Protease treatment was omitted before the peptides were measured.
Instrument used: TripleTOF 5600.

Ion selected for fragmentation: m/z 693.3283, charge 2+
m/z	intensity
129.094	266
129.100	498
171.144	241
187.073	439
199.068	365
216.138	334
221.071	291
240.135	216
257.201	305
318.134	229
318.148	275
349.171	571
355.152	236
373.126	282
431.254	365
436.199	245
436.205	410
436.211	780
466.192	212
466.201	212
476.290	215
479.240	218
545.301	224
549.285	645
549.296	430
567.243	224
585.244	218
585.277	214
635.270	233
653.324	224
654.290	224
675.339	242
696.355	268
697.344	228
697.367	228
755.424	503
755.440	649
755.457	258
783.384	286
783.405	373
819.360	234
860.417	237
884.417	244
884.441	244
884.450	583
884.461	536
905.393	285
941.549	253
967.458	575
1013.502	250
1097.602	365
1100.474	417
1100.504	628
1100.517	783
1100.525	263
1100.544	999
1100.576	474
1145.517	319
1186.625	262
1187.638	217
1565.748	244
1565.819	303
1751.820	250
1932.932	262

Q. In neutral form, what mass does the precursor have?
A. M = (m/z − 1.00728) × 2 = 1384.642 Da.

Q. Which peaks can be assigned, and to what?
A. 187.073 -> b2+; 221.071 -> y2+; 318.134 -> internal-SET; 349.171 -> y3+; 355.152 -> b4-H2O+; 436.205 -> y4+; 476.290 -> internal-FLSK; 549.285 -> y5+; 585.244 -> b6-H2O+; 696.355 -> y6+; 697.367 -> y6+ isotope; 783.384 -> y7+; 819.360 -> b8-H2O+; 884.441 -> y8+; 1013.502 -> y9+; 1100.517 -> y10+

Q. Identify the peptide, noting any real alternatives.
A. EGVSETSFLSKSD (confidence 99%)

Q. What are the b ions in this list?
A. b2.

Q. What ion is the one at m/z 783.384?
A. m/z 783.384 = y7+; the last 7 residues (SFLSKSD), charge 1+.

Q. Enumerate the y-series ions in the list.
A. y2, y3, y4, y5, y6, y7, y8, y9 and y10.

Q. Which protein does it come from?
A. HLA class II histocompatibility antigen, DQ alpha 1 chain (HLA-DQA1, P01909), residues 155 to 167; the same sequence is also encoded elsewhere (other genes: 1).